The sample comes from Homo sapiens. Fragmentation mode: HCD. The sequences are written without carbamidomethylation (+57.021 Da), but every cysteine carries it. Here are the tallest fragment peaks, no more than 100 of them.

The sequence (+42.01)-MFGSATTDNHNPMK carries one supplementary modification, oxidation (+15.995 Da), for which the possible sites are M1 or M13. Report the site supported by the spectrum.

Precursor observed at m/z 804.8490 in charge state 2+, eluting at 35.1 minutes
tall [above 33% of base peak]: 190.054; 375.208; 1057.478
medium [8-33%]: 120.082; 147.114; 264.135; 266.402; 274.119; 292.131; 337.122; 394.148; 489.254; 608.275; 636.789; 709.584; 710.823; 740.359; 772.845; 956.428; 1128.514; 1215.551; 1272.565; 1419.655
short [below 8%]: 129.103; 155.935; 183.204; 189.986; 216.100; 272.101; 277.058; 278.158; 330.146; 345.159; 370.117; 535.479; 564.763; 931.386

It sits on M1: (+42.01)-M(+15.99)FGSATTDNHNPMK. There is a fit between b1 at 190.054, y3 at 375.208 and y9 at 1057.478 and M1, and none between b1 at 190.054, y3 at 375.208 and y9 at 1057.478 and M13.

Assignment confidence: near certain
Fragment ions: 147.114: y1, 278.158: y2, 375.208: y3, 489.254: y4, 740.359: y6, 956.428: y8, 1057.478: y9, 1128.514: y10, 564.763: y10^2+, 1215.551: y11, 608.275: y11^2+, 1272.565: y12, 636.789: y12^2+, 1419.655: y13, 190.054: b1, 337.122: b2, 394.148: b3, 129.103: y1-18, 330.146: b3-64, 772.845: p-64^2+, 216.100: internal GSA, 274.119: internal FGS-18, 292.131: internal FGS, 120.082: F immonium